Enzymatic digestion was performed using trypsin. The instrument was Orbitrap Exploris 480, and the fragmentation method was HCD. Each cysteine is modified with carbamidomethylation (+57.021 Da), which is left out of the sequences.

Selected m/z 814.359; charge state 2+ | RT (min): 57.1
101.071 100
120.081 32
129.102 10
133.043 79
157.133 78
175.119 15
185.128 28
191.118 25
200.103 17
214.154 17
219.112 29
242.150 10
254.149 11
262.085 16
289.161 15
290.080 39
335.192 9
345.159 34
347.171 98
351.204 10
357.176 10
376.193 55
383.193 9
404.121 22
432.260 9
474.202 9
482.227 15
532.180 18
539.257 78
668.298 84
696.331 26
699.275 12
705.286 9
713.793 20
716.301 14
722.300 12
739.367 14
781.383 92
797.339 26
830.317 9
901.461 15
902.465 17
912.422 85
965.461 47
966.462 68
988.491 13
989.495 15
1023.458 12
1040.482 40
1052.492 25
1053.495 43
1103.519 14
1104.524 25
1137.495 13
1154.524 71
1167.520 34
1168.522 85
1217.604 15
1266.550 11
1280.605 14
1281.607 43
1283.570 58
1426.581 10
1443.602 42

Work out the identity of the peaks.
y1: 175.119
y2: 289.161
y3: 376.193
y4: 539.257
y5: 668.298
y6: 781.383
y7: 912.422
y8: 1040.482
y9: 1154.524
y10: 1283.570
y11: 1443.602
y11²⁺: 722.300
b2: 185.128
b3: 345.159
b4: 474.202
b6: 716.301
y8-NH3: 1023.458
y9-NH3: 1137.495
y10-NH3: 1266.550
y11-NH3: 1426.581
y11-NH3²⁺: 713.793
b6-NH3: 699.275
b7-NH3: 830.317
a2: 157.133
int. CE-CO: 262.085
int. CE: 290.080
int. CEN: 404.121
int. CENQ: 532.180
immonium Q: 101.071
immonium C(cam): 133.043

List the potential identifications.
AICENQMLEYSNR [90%]
Probable co-eluting peptide: FAQIDSPESGIM[Oxidation]TSK/2 at m/z 813.89, with b2 219.112, y3 335.192, b3 347.171, y4 482.227, y7 739.367, y9 965.461, y10 1052.492, y11 1167.520, y12 1280.605